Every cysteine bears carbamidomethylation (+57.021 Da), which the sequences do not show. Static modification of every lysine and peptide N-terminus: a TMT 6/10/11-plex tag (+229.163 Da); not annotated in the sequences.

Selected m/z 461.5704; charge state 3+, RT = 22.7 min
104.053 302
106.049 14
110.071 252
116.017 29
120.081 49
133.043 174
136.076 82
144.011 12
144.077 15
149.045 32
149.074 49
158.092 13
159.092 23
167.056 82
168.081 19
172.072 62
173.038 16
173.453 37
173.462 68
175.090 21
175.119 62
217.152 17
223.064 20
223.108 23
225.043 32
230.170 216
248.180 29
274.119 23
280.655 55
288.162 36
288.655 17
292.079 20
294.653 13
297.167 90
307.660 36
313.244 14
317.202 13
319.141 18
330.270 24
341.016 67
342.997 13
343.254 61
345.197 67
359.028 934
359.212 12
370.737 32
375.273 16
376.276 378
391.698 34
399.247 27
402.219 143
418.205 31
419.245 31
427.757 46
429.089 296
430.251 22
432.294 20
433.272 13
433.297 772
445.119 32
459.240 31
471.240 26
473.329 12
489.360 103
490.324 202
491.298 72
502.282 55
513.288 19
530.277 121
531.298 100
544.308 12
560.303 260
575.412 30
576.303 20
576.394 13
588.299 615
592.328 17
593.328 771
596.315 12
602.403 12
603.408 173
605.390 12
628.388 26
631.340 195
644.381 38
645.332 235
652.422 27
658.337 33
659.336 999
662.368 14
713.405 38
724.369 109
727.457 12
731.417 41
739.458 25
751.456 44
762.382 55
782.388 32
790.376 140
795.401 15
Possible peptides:
#1 N(+0.98)GWAMCGK (almost certain, 99%)
Mods: deamidation on N1 | Elemental formula: C54[13C]8H97N13[15N]2O16S2 | Monoisotopic mass: 1381.6888 Da | Precursor mass error: +0.4 ppm | Backbone bonds with an ion: 7 of 7 | Order not shown by the fragments: none
What each peak is:
  659.336 b4
  433.297 y2
  593.328 y3
  588.299 b3
  376.276 y1
  104.053 immonium M
  560.303 a3
  230.170 tag ion
  631.340 a4
  133.043 immonium C(cam)
  402.219 b2
  790.376 b5
  724.369 y4
  297.167 y3++
  345.197 b1
  762.382 a5
  159.092 immonium W
  292.079 MC internal
  576.303 y3-NH3
  217.152 y2++
  288.655 y3-NH3++
  795.401 y5
  317.202 a1

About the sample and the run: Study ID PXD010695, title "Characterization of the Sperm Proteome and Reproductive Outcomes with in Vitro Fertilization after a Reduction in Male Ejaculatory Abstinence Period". Sampled organism(s): Homo sapiens. Sample conditions: material: sperm from semen; clinical group: normal. enzyme=trypsin. Instrument: Orbitrap Fusion, HCD.